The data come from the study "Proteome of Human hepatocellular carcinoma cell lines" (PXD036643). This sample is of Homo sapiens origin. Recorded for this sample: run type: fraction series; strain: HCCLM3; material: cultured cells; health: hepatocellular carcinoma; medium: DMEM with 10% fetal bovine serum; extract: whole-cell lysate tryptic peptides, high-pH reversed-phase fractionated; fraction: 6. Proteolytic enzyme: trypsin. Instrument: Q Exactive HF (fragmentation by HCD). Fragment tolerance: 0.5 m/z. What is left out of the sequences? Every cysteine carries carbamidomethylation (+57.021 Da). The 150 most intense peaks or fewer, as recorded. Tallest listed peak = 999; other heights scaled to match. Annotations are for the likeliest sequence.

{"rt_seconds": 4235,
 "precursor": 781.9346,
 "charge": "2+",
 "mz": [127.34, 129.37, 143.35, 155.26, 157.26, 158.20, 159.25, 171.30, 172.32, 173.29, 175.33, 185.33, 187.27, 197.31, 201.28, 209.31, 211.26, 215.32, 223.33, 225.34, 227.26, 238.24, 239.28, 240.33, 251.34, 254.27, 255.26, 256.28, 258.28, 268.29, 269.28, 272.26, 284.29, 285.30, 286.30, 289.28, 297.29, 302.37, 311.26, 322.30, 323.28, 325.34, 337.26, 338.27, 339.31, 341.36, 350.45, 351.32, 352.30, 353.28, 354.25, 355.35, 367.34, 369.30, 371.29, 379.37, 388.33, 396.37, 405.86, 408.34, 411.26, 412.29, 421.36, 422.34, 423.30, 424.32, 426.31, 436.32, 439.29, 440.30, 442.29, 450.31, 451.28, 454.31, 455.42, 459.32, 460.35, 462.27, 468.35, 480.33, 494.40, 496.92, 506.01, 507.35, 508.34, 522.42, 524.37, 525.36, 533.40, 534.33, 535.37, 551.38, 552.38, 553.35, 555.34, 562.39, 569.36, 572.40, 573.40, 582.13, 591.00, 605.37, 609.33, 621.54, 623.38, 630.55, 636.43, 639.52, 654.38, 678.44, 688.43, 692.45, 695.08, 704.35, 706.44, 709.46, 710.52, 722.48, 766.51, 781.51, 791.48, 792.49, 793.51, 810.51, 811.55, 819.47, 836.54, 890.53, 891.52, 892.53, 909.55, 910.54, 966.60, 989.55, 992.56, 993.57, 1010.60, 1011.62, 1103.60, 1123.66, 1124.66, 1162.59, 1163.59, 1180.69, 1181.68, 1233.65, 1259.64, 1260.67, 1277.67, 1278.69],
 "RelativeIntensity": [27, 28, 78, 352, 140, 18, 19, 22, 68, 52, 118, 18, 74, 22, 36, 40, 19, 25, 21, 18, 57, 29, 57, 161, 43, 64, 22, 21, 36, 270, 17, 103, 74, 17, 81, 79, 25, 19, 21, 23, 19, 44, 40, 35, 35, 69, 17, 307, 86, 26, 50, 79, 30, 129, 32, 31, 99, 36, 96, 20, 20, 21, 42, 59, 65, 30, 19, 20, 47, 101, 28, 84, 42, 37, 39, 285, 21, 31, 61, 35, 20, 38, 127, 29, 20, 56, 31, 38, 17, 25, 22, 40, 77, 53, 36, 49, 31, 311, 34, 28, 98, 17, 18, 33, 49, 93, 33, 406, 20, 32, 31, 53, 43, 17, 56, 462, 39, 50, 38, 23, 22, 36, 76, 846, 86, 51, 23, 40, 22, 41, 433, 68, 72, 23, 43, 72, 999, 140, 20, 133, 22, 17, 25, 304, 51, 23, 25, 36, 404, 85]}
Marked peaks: 157.26 [b2] | 175.33 [y1] | 258.28 [a3] | 268.29 [b3-H2O] | 272.26 [y2-NH3] | 286.30 [b3] | 289.28 [y2] | 371.29 [y3-NH3] | 388.33 [y3] | 405.86 [y7++] | 412.29 [a5] | 422.34 [b5-H2O] | 440.30 [b5] | 442.29 [y4-NH3] | 459.32 [y4] | 460.35 [y4 13C] | 506.01 [y9++] | 525.36 [a6] | 555.34 [y5-NH3] | 572.40 [y5] | 573.40 [y5 13C] | 591.00 [y11++] | 630.55 [y12-H2O++] | 636.43 [b7-H2O] | 639.52 [y12++] | 654.38 [b7] | 692.45 [y6-NH3] | 709.46 [y6] | 710.52 [y6 13C] | 792.49 [y7-H2O] | 793.51 [y7-NH3] | 810.51 [y7] | 811.55 [y7 13C] | 836.54 [b9-H2O] | 892.53 [y8-NH3] | 909.55 [y8] | 910.54 [y8 13C] | 993.57 [y9-NH3] | 1010.60 [y9] | 1011.62 [y9 13C] | 1123.66 [y10] | 1124.66 [y10 13C] | 1180.69 [y11] | 1181.68 [y11 13C] | 1277.67 [y12] | 1278.69 [y12 13C]
Assignment: VGEPGITVTHLAVNR
Reliability: 99%
Modifications: none; Formula: C68H115N21O21; Backbone bonds with an ion: 13 of 14; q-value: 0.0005; Protein: Transketolase (TKT, P29401); Neutral mass: 1561.855 Da; Order taken from the database: V1-G2